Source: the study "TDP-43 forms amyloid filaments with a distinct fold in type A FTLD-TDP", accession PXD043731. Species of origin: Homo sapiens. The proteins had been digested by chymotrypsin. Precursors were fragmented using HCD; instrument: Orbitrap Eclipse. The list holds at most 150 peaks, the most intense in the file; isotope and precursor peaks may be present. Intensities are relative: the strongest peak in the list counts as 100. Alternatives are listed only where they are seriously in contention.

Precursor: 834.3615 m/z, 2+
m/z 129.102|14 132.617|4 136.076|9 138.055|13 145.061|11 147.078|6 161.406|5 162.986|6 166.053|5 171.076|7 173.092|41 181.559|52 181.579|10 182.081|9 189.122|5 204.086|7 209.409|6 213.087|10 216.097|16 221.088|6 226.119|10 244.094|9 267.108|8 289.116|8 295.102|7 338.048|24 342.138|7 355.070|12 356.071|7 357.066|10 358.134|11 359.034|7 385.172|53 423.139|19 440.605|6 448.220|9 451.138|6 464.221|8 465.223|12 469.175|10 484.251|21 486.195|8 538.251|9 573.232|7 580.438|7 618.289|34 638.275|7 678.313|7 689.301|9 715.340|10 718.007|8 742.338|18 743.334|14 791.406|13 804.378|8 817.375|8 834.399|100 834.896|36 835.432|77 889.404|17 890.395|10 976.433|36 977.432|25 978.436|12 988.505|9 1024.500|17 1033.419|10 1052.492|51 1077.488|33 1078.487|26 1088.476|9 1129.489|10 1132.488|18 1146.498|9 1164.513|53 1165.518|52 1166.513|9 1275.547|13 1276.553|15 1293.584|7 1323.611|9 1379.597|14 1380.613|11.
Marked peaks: y2 +GL = 189.122; y5 +HGT = 484.251; y7 +EQ(deam) = 742.338; y8 +F = 889.404; y9 +S = 976.433; y10 +T = 1077.488; y11 +S = 1164.513; y13 +SQ = 1379.597; b2 +GS = 145.061; b4 +GS = 289.116; y11-H2O = 1146.498; y12-NH3 = 1275.547; y12-NH3²⁺ = 638.275; b5-H2O = 358.134; b6-H2O = 486.195; b7-H2O = 573.232; internal GTG = 216.097; y9 iso1 = 977.432; y9 iso2 = 978.436; y10 iso1 = 1078.487; y11 iso1 = 1165.518; y11 iso2 = 1166.513; y12-NH3 iso1 = 1276.553; y13 iso1 = 1380.613
Proposed peptides: {"GSGSSQSTSFEQ(deam)HGTGL": "95%"}
Chemical formula: C67H102N20O30
Intensity explained: 32%
Precursor neutral mass: 1666.708 Da
Order not fixed by the main ion series: G1-S2, G3-S4, S5-Q6, E11-Q12, H13-T15, G16-L17